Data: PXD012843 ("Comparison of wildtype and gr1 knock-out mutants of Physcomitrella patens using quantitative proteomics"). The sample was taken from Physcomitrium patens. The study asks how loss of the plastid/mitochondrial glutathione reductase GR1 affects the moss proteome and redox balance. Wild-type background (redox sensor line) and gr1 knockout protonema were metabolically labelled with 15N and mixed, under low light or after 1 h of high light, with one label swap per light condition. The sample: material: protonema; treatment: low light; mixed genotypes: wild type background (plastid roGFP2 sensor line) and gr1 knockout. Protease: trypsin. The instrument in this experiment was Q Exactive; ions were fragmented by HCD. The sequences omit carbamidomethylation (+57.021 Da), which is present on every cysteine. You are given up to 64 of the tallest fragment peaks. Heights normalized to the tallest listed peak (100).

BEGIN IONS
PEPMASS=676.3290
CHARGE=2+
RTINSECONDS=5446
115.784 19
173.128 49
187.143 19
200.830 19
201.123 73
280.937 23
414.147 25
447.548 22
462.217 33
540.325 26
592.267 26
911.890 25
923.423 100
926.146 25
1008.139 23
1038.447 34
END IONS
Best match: VTIDPYAGSESGR (90%)
Modifications: none
Theoretical neutral mass: 1350.6416 Da
Precursor mass error: +1.4 ppm
Intensity explained: 58%
Bonds covered: 4 of 12
Protein's organism: Physcomitrium patens
Order not fixed by the main ion series: V1-T2, P5-A7, G8-R13
Annotated peaks: 173.128 is a2 | 201.123 is b2 | 462.217 is y9^2 | 592.267 is y6 | 923.423 is y9 | 1038.447 is y10